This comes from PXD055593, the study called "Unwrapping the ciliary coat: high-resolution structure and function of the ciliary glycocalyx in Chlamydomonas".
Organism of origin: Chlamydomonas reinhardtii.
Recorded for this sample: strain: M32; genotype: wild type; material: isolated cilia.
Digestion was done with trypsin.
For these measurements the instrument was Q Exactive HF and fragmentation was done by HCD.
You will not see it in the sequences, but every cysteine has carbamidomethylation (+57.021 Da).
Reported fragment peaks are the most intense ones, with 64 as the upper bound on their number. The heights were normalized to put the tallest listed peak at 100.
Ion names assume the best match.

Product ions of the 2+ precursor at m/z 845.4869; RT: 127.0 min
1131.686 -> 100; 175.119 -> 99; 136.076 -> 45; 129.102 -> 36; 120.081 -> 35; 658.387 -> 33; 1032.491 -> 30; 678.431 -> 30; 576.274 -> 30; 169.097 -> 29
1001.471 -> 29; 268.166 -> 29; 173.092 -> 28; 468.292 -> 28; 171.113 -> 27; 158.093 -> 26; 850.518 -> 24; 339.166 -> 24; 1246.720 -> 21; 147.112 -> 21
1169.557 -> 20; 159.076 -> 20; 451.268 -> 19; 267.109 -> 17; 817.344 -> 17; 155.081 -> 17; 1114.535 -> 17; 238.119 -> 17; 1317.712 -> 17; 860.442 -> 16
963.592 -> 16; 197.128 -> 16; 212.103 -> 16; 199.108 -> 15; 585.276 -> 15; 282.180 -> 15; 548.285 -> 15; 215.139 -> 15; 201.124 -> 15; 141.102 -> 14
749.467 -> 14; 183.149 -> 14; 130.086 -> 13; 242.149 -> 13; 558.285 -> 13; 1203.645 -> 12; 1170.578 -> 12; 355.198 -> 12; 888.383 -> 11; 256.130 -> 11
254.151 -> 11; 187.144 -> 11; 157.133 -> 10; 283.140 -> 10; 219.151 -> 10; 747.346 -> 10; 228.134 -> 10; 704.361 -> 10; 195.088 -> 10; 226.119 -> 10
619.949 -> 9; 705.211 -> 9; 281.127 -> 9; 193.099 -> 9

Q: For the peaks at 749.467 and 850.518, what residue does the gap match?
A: Gap: 101.051 | Match: threonine (T) | Residue mass: 101.048

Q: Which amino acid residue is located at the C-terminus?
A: Arginine, symbol R.

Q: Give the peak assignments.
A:
y1 +R	175.119
y4 +PPV	468.292
y6 +PL	678.431
y7 +A	749.467
y8 +T	850.518
y9 +L	963.592
y11 +PA	1131.686
y12 +D	1246.720
b2 +AT	173.092
y1-NH3	158.093
y4-NH3	451.268
b2-H2O	155.081
b3-H2O	268.166
b4-H2O	355.198
internal PAL	282.180

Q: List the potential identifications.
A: ATLSADPALTAPLPPVR 0.99